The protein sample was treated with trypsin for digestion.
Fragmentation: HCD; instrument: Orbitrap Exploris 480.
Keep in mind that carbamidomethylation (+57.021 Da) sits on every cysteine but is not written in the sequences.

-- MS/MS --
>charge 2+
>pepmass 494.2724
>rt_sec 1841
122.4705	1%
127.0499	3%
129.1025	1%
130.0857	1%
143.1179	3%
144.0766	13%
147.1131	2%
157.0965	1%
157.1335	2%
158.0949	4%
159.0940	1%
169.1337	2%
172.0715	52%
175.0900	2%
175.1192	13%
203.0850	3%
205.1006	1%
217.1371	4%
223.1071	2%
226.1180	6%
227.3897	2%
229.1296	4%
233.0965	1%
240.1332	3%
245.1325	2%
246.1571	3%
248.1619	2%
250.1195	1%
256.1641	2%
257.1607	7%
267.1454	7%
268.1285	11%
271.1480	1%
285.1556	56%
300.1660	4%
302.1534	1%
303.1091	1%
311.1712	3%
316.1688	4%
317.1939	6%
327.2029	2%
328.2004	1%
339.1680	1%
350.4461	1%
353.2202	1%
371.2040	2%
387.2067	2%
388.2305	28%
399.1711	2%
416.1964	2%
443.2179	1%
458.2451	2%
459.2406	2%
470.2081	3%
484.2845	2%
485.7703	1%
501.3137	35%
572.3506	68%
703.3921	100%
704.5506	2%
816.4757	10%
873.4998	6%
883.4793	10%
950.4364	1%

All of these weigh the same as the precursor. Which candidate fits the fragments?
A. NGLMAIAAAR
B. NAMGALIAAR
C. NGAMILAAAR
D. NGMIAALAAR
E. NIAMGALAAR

Select A (NGLMAIAAAR).

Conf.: 99%
Peaks accounted for: 144.0766 (a(2)), 158.0949 (y(1)-NH3), 172.0715 (b(2)), 175.0900 (internal MA-CO), 175.1192 (y(1)), 203.0850 (internal MA), 217.1371 (internal LM-CO), 229.1296 (y(2)-NH3), 245.1325 (internal LM), 246.1571 (y(2)), 256.1641 (internal AIA), 257.1607 (a(3)), 267.1454 (b(3)-H2O), 268.1285 (b(3)-NH3), 285.1556 (b(3)), 300.1660 (y(3)-NH3), 302.1534 (internal GLM), 316.1688 (internal LMA), 317.1939 (y(3)), 327.2029 (internal AIAA), 371.2040 (y(4)-NH3), 387.2067 (internal MAIA), 388.2305 (y(4)), 399.1711 (b(4)-NH3), 416.1964 (b(4)), 470.2081 (b(5)-NH3), 484.2845 (y(5)-NH3), 501.3137 (y(5)), 572.3506 (y(6)), 703.3921 (y(7)), 816.4757 (y(8)), 873.4998 (y(9))